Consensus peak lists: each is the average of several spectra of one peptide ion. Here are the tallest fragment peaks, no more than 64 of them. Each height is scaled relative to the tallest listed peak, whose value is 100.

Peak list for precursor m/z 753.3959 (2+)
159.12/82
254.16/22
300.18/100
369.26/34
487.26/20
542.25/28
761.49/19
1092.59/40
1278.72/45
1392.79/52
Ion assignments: y13+ at 1392.79, b3+ +IDA at 300.18
Peptide candidates:
1. IDADQYAADVIALK | low

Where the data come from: The sample analysed here came from Zea mays. Fragmented by HCD. Fragments were measured at unit resolution, so match them within 0.5 m/z.